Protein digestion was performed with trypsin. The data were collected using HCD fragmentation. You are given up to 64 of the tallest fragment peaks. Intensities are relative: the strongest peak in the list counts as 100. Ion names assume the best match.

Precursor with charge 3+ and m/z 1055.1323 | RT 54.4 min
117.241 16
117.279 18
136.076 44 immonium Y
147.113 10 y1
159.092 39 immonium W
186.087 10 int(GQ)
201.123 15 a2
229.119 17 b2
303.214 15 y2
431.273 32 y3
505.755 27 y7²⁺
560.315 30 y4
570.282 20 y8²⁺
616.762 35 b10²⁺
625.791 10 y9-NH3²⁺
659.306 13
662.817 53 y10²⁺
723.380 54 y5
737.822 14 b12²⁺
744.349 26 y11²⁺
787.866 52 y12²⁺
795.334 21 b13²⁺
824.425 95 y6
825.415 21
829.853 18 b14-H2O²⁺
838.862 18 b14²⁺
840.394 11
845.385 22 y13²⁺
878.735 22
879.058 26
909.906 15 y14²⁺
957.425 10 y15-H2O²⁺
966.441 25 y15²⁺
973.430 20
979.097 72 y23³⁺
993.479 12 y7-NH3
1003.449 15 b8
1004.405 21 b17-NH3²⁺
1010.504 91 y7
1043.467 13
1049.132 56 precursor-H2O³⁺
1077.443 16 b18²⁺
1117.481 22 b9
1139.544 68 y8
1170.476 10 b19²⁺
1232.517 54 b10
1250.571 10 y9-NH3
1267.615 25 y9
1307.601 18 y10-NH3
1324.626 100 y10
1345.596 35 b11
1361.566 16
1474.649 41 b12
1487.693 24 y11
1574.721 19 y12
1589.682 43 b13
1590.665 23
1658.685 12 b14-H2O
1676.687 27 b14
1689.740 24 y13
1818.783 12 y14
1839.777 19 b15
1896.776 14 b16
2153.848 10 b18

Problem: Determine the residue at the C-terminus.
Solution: K = lysine.

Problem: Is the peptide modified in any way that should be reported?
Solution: Modifications to report: none.

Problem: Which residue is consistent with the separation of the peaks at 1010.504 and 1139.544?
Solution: The step is 129.040; glutamate (E) has residue mass 129.043 and matches it.

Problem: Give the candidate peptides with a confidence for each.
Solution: LDWDDRTTNDLEDSYGQEWTYEQRK
Conf.: 99%